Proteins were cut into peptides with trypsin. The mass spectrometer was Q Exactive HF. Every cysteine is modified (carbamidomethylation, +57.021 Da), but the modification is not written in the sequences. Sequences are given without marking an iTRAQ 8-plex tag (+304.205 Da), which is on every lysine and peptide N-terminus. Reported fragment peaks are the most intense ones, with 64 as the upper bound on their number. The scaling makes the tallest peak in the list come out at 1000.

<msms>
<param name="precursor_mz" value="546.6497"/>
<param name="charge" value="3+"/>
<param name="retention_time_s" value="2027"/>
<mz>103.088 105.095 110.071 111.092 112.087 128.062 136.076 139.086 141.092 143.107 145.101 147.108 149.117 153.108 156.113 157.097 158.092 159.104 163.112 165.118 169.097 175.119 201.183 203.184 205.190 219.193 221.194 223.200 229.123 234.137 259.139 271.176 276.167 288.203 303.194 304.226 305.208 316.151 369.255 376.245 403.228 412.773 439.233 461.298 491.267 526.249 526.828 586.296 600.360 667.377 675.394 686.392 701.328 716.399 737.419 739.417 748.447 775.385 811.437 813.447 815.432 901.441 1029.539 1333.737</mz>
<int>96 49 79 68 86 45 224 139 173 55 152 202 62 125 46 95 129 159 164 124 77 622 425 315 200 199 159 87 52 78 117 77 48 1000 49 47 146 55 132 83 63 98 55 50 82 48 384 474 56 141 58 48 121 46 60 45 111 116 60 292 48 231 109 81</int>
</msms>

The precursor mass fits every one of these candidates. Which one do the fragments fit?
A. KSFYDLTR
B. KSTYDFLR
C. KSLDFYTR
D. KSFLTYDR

C, KSLDFYTR. Matched b and y ions stand at 5 for A, 5 for B, 10 for C and 4 for D.

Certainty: 99%
Fragment ions:
immonium R-NH3	112.087
immonium Y	136.076
y1-NH3+	158.092
y1+	175.119
y2-NH3+	259.139
y2+	276.167
int SLD	316.151
b1++	369.255
b2++	412.773
y3+	439.233
b4++	526.828
y4+	586.296
b5++	600.360
y5+	701.328
y7+	901.441